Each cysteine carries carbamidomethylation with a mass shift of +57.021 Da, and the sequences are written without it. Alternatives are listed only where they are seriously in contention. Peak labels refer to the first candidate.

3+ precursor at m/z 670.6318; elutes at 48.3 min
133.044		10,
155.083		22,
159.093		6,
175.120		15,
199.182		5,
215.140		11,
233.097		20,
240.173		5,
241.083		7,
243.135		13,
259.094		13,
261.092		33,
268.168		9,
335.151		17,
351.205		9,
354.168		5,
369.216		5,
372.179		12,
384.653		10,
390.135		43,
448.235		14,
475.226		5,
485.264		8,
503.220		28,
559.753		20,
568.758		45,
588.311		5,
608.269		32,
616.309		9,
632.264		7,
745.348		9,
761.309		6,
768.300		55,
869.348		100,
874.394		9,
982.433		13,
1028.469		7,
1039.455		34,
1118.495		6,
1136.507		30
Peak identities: 175.120 y1 +R | 335.151 y2 +C | 448.235 y3 +I | 608.269 y4 +C | 768.300 y5 +C | 384.653 y5²⁺ | 869.348 y6 +T | 982.433 y7 +L | 1039.455 y8 +G | 1136.507 y9 +P | 568.758 y9²⁺ | 261.092 b2 +ME | 390.135 b3 +E | 503.220 b4 +L | 616.309 b5 +I | 745.348 b6 +E | 874.394 b7 +E | 1028.469 b9 +PG | 1118.495 y9-H2O | 559.753 y9-H2O²⁺ | 233.097 a2 | 475.226 a4 | 588.311 a5 | 155.083 int. PG | 215.140 int. LT | 241.083 int. EE-H2O | 243.135 int. EL | 259.094 int. EE | 268.168 int. PGL | 354.168 int. EEL-H2O | 369.216 int. PGLT | 372.179 int. EEL | 485.264 int. EELI | 133.044 C(cam) immonium
Proposed peptide: MEELIEEPGLTCCICR (99%)
Precursor mass error: +0.5 ppm
Matched intensity: 95%
Backbone bonds with an ion: 14 of 15
Neutral mass: 2008.874 Da
Specificity: one end was not made by the enzyme

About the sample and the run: Digestion: trypsin. The fragmentation method was HCD, and the measurements were made on Orbitrap Exploris 480.